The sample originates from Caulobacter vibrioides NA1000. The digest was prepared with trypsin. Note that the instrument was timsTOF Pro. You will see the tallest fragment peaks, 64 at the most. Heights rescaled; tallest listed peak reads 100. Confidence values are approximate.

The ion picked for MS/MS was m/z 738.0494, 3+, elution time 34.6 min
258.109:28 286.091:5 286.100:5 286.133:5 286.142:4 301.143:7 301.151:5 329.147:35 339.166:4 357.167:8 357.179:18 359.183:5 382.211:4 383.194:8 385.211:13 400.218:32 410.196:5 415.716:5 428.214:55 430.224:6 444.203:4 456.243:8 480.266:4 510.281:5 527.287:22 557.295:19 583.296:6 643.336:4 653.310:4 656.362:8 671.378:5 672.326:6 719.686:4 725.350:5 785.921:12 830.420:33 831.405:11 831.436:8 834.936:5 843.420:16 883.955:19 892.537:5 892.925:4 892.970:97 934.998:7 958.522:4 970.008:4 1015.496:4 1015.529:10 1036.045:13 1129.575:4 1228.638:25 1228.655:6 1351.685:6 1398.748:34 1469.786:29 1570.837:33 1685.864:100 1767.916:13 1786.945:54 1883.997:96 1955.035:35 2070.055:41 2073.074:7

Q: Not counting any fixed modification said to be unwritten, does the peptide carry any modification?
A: Yes. What should be reported: carbamidomethylation on C21.

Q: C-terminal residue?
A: Arginine [R].

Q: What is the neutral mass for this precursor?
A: With 1.00728 as the proton mass, (m/z − 1.00728) × 3 = 2211.126 Da.

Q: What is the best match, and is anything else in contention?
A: AADAVVDTAGIVNGKPGEIVC[Carbamidomethyl]R, secure, 99%

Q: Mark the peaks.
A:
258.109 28 b3
286.091 5 ?
286.100 5 ?
286.133 5 ?
286.142 4 int. DAV
301.143 7 ?
301.151 5 a4
329.147 35 b4
339.166 4 ?
357.167 8 ?
357.179 18 int. ADAV
359.183 5 ?
382.211 4 ?
383.194 8 ?
385.211 13 int. DAVV
400.218 32 a5
410.196 5 b5-H2O
415.716 5 y7++
428.214 55 b5
430.224 6 ?
444.203 4 ?
456.243 8 ?
480.266 4 ?
510.281 5 ?
527.287 22 b6
557.295 19 ?
583.296 6 ?
643.336 4 ?
653.310 4 ?
656.362 8 ?
671.378 5 y12++
672.326 6 ?
719.686 4 ?
725.350 5 b8-H2O
785.921 12 y15++
830.420 33 y7
831.405 11 ?
831.436 8 ?
834.936 5 y16-NH3++
843.420 16 ?
883.955 19 y17-H2O++
892.537 5 ?
892.925 4 ?
892.970 97 y17++
934.998 7 ?
958.522 4 y8
970.008 4 ?
1015.496 4 ?
1015.529 10 y9
1036.045 13 ?
1129.575 4 y10
1228.638 25 ?
1228.655 6 y11
1351.685 6 ?
1398.748 34 y13
1469.786 29 y14
1570.837 33 y15
1685.864 100 y16
1767.916 13 y17-NH3
1786.945 54 ?
1883.997 96 y18
1955.035 35 y19
2070.055 41 y20
2073.074 7 ?

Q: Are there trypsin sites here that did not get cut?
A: None were missed.

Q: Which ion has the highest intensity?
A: At m/z 1685.864: y16, corresponding to the last 16 residues (DTAGIVNGKPGEIVCR), charge 1+.

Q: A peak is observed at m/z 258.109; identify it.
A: mz=258.109; ion=b3; description=the first 3 residues (AAD), charge 1+

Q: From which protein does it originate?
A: TonB-dependent outer membrane receptor ChvT (chvT, A0A0H3CCA6), residues 539 to 560.